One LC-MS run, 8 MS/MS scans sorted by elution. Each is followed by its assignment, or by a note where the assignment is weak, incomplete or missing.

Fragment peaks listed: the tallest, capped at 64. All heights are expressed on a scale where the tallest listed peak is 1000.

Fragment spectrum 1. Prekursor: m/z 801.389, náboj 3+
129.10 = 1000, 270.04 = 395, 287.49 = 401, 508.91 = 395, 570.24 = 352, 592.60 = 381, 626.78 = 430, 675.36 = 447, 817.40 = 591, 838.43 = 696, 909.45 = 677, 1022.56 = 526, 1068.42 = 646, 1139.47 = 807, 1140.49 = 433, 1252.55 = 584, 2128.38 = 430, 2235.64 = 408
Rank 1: KNM(+15.99)DVDGYEAIQLAYGDVKEK
Confidence: very likely
Could also be: nothing close
Molecular formula: C104H164N26O37S; Bond coverage: 7 of 20
Annotated peaks: 129.10 -> y1-H2O | 570.24 -> b10^2+ | 626.78 -> b11^2+ | 675.36 -> y6 | 838.43 -> y7 | 909.45 -> y8 | 1022.56 -> y9 | 1068.42 -> b9 | 1139.47 -> b10 | 1252.55 -> b11

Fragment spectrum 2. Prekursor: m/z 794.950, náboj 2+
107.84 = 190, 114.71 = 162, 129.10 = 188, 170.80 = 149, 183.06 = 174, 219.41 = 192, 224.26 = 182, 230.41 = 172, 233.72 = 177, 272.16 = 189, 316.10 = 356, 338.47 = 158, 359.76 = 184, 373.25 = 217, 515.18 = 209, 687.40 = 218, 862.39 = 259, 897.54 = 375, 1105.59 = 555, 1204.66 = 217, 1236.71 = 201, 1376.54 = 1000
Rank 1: GITLVSASTLDKDLR
Confidence: toss-up
Could also be: nothing close
Annotated peaks: 272.16 -> b3 | 1105.59 -> y10 | 1204.66 -> y11

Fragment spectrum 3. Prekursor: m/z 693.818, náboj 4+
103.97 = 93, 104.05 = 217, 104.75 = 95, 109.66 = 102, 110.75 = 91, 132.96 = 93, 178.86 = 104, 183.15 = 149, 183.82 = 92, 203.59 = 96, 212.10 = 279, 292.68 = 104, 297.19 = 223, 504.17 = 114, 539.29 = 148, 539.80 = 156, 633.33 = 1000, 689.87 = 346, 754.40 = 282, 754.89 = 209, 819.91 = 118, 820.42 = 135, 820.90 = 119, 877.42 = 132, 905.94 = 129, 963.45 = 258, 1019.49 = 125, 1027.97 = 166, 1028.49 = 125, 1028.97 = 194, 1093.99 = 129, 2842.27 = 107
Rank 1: GGPIFDMEDGDMEIGMGIHGEPGVRR
Confidence: very likely
Could also be: nothing close
Molecular formula: C116H182N34O39S3; Bond coverage: 11 of 25
Annotated peaks: 104.05 -> imm(M) | 212.10 -> b3 | 292.68 -> y5^2+ | 539.29 -> y10^2+ | 633.33 -> y12^2+ | 689.87 -> y13^2+ | 754.40 -> y14^2+ | 819.91 -> y15^2+ | 820.42 -> y15^2+ isotope | 877.42 -> y16^2+ | 905.94 -> y17^2+ | 963.45 -> y18^2+ | 1027.97 -> y19^2+

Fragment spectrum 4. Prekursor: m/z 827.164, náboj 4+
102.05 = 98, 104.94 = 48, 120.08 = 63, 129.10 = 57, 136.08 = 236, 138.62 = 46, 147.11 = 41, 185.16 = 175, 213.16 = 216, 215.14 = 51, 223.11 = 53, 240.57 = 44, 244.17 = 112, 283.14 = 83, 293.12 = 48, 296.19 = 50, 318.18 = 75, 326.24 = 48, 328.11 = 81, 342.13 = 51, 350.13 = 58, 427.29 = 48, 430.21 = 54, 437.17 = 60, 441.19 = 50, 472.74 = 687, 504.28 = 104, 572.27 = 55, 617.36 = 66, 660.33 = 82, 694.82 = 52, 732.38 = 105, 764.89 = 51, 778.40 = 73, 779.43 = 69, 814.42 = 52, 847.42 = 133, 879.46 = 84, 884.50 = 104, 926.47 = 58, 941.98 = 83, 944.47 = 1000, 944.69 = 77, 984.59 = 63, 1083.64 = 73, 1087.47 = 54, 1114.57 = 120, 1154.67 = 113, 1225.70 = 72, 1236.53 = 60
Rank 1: IVLTSEQIEGDADRVSVSYEGLPDDLSVGNK
Confidence: very likely
Could also be: nothing close
Molecular formula: C141H229N37O54; Bond coverage: 12 of 30
Annotated peaks: 102.05 -> imm(E) | 129.10 -> y1-H2O | 136.08 -> imm(Y) | 147.11 -> y1 | 185.16 -> a2 | 213.16 -> b2 | 215.14 -> internal-LT | 318.18 -> y3 | 326.24 -> b3 | 328.11 -> internal-PDD | 350.13 -> internal-YEG | 427.29 -> b4 | 437.17 -> internal-SYEG | 441.19 -> internal-LPDD | 472.74 -> y9^2+ | 504.28 -> y5 | 617.36 -> y6 | 732.38 -> y7 | 847.42 -> y8 | 884.50 -> b8 | 941.98 -> b18-NH3^2+ | 944.47 -> y9 | 1114.57 -> y11

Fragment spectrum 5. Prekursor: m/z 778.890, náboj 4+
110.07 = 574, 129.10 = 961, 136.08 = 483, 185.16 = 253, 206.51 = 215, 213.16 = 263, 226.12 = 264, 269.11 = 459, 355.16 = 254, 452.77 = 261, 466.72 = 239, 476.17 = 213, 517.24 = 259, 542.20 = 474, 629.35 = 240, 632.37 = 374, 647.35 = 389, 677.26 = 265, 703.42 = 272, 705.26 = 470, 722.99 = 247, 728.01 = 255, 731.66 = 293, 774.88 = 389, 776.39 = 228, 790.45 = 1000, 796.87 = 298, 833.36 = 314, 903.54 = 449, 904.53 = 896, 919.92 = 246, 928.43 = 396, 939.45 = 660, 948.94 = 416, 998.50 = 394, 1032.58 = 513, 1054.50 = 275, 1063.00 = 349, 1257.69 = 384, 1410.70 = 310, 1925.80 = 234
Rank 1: HMGTDYKVTIDDKSYTPQEISAMILQK
Confidence: very likely
Could also be: nothing close
Molecular formula: C136H218N34O45S2; Bond coverage: 12 of 26
Annotated peaks: 110.07 -> imm(H) | 129.10 -> y1-H2O | 136.08 -> imm(Y) | 226.12 -> internal-PQ | 269.11 -> b2 | 355.16 -> internal-PQE | 466.72 -> b8^2+ | 517.24 -> b9^2+ | 542.20 -> b5 | 629.35 -> y11^2+ | 632.37 -> y5 | 703.42 -> y6 | 705.26 -> b6 | 790.45 -> y7 | 833.36 -> b7 | 903.54 -> y8 | 919.92 -> b16-NH3^2+ | 928.43 -> b16^2+ | 1032.58 -> y9 | 1257.69 -> y11 | 1410.70 -> b25-H2O^2+

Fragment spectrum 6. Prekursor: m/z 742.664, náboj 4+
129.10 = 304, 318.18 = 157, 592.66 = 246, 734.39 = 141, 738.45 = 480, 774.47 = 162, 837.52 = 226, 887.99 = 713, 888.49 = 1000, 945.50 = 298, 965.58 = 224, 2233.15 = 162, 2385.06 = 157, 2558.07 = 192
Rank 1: ALKPAGTVVQLDPQESADFLLEKLKEK
Confidence: toss-up
Could also be: nothing close
Annotated peaks: 129.10 -> y1-H2O | 738.45 -> b8 | 774.47 -> y6 | 837.52 -> b9 | 887.99 -> y15^2+ | 888.49 -> y15^2+ isotope | 945.50 -> y16^2+ | 965.58 -> b10

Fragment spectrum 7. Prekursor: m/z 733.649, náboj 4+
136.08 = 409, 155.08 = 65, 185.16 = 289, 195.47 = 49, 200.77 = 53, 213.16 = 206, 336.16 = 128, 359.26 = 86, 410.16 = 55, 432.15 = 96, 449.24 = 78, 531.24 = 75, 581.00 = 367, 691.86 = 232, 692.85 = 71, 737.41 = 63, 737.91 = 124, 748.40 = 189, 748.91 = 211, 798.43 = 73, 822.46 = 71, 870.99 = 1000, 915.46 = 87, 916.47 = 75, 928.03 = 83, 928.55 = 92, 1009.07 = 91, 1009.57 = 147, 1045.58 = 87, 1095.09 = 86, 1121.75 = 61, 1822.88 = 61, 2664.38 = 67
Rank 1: LVNGMEVTAYIPGIGHNLQEHSIVLVK
Confidence: very likely
Could also be: nothing close
Molecular formula: C132H215N35O38S; Bond coverage: 7 of 26
Annotated peaks: 136.08 -> imm(Y) | 155.08 -> internal-PG | 185.16 -> a2 | 213.16 -> b2 | 336.16 -> internal-TAY | 359.26 -> y3 | 432.15 -> internal-NGME | 449.24 -> internal-TAYI | 581.00 -> y16^3+ | 737.41 -> y13^2+ | 822.46 -> y15^2+ | 870.99 -> y16^2+ | 915.46 -> b9 | 1009.07 -> y18^2+ | 1009.57 -> y18^2+ isotope | 1095.09 -> y20^2+

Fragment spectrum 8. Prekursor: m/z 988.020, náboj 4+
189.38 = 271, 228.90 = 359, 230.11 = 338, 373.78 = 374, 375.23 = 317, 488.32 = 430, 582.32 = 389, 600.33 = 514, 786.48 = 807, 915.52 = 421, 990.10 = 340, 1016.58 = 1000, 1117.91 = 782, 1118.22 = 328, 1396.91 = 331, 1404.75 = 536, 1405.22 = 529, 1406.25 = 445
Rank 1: GSITQIPILSMPEDDKTHPIPDLTGYITEGQIILSR
Confidence: toss-up
Could also be: nothing close
Annotated peaks: 230.11 -> internal-TQ | 375.23 -> y3 | 488.32 -> y4 | 582.32 -> b6-H2O | 600.33 -> b6 | 786.48 -> y7 | 915.52 -> y8 | 1016.58 -> y9 | 1404.75 -> y25^2+

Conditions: The sample under study is from Eubacterium maltosivorans. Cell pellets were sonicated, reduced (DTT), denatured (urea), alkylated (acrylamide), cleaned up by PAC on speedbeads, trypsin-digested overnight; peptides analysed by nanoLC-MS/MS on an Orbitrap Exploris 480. Sample conditions: material: cells; medium: basal medium with 2.5 g/L peptone and 2.5 g/L yeast extract; treatment: carnitine; dose: 20 mM; time: late exponential phase. For digestion, trypsin was used. Recorded with HCD fragmentation (instrument: Orbitrap Exploris 480).